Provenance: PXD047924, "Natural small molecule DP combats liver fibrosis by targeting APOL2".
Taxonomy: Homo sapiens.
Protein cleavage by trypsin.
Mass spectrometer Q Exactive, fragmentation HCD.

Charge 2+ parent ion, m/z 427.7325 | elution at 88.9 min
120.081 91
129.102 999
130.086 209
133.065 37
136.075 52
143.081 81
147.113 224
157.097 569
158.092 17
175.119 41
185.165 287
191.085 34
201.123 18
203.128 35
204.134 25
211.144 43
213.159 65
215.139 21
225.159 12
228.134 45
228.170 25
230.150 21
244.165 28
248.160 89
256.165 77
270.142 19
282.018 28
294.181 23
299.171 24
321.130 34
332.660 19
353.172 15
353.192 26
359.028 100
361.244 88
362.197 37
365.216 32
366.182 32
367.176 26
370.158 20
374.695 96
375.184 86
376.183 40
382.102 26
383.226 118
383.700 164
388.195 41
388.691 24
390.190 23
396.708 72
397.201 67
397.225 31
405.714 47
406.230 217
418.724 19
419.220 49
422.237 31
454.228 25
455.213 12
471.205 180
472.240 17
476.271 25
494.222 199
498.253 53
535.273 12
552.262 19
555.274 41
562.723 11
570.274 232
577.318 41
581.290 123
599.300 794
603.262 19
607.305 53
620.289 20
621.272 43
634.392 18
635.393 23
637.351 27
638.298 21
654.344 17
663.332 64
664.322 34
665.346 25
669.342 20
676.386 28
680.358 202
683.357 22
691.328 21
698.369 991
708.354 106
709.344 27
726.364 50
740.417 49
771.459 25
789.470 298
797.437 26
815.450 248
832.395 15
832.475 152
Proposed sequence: (carb)-IVTSTYK, probability 0.65 / (carb)-IVTSYTK, probability 0.15
The peaks leave doubt about the order of one residue pair.
Annotation for the first candidate:
| m/z | ion |
|---|---|
| 129.102 | a1 |
| 130.086 | y1-NH3 |
| 136.075 | imm. Y |
| 147.113 | y1 |
| 157.097 | b1 |
| 201.123 | internal VT |
| 228.170 | a2 |
| 256.165 | b2 |
| 418.724 | precursor-H2O++ |
| 419.220 | precursor-NH3++ |
| 498.253 | y4 |
| 581.290 | y5-H2O |
| 599.300 | y5 |
| 680.358 | y6-H2O |
| 698.369 | y6 |
| 708.354 | b6 |